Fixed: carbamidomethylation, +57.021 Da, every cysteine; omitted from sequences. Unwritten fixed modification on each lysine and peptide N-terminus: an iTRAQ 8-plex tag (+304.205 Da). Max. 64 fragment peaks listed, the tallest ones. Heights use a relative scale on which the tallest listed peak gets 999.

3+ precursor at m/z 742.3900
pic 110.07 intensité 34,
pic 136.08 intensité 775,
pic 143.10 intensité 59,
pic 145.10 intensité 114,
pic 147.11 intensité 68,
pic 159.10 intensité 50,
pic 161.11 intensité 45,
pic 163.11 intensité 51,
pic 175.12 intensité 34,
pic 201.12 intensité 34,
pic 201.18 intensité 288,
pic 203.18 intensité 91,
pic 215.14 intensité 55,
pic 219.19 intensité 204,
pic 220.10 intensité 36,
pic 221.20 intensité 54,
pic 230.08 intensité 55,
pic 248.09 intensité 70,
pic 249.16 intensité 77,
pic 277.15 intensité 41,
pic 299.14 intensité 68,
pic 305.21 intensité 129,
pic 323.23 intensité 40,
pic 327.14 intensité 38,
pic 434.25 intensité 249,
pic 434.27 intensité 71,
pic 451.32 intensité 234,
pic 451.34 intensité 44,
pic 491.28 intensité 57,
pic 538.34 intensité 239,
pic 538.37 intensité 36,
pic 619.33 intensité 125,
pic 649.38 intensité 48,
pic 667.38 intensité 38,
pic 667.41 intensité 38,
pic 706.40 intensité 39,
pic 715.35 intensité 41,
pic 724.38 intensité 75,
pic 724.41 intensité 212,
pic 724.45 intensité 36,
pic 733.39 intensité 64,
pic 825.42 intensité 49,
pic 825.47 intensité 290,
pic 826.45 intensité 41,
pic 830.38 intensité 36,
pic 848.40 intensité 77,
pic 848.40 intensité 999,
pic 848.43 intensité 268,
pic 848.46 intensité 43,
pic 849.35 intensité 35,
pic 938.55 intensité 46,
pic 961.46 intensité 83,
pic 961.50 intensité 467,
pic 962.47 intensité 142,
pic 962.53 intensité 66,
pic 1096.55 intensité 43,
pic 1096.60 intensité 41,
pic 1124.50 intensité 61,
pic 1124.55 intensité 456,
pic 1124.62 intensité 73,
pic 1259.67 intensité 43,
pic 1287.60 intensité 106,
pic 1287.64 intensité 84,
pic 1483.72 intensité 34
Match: EGQNDIYYITGESK
Conf.: almost certain, 99%
Could also be: none
Mods: only the fixed ones
Formula: C84[13C]14H153N23[15N]2O33
Monoisotopic mass: 2224.1473 Da
Bond coverage: 12 of 13
Neutral mass: 2224.148 Da
Order taken from the database: E1-G2
Fragment assignments:
pic 110.07 intensité 34 (none),
pic 136.08 intensité 775 (imm(Y)),
pic 143.10 intensité 59 (none),
pic 145.10 intensité 114 (none),
pic 147.11 intensité 68 (none),
pic 159.10 intensité 50 (none),
pic 161.11 intensité 45 (none),
pic 163.11 intensité 51 (none),
pic 175.12 intensité 34 (none),
pic 201.12 intensité 34 (none),
pic 201.18 intensité 288 (none),
pic 203.18 intensité 91 (none),
pic 215.14 intensité 55 (IT internal),
pic 219.19 intensité 204 (none),
pic 220.10 intensité 36 (none),
pic 221.20 intensité 54 (none),
pic 230.08 intensité 55 (ND internal),
pic 248.09 intensité 70 (none),
pic 249.16 intensité 77 (IY-CO internal),
pic 277.15 intensité 41 (IY internal),
pic 299.14 intensité 68 (none),
pic 305.21 intensité 129 (none),
pic 323.23 intensité 40 (none),
pic 327.14 intensité 38 (none),
pic 434.25 intensité 249 (none),
pic 434.27 intensité 71 (none),
pic 451.32 intensité 234 (y1),
pic 451.34 intensité 44 (none),
pic 491.28 intensité 57 (b2),
pic 538.34 intensité 239 (y2),
pic 538.37 intensité 36 (none),
pic 619.33 intensité 125 (b3),
pic 649.38 intensité 48 (y3-H2O),
pic 667.38 intensité 38 (y3),
pic 667.41 intensité 38 (none),
pic 706.40 intensité 39 (y4-H2O),
pic 715.35 intensité 41 (b4-H2O),
pic 724.38 intensité 75 (none),
pic 724.41 intensité 212 (y4),
pic 724.45 intensité 36 (none),
pic 733.39 intensité 64 (b4),
pic 825.42 intensité 49 (none),
pic 825.47 intensité 290 (y5),
pic 826.45 intensité 41 (none),
pic 830.38 intensité 36 (b5-H2O),
pic 848.40 intensité 77 (none),
pic 848.40 intensité 999 (b5),
pic 848.43 intensité 268 (none),
pic 848.46 intensité 43 (none),
pic 849.35 intensité 35 (none),
pic 938.55 intensité 46 (y6),
pic 961.46 intensité 83 (none),
pic 961.50 intensité 467 (b6),
pic 962.47 intensité 142 (none),
pic 962.53 intensité 66 (none),
pic 1096.55 intensité 43 (a7),
pic 1096.60 intensité 41 (none),
pic 1124.50 intensité 61 (none),
pic 1124.55 intensité 456 (b7),
pic 1124.62 intensité 73 (none),
pic 1259.67 intensité 43 (none),
pic 1287.60 intensité 106 (b8),
pic 1287.64 intensité 84 (none),
pic 1483.72 intensité 34 (b10-H2O)

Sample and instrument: The sample was taken from Arachis hypogaea. Experimental condition: run type: fraction series; material: shell; extract: high-pH reversed-phase peptide fraction; itraq channels: mixed treatment conditions. Protein cleavage by trypsin. The instrument in this experiment was TripleTOF 5600.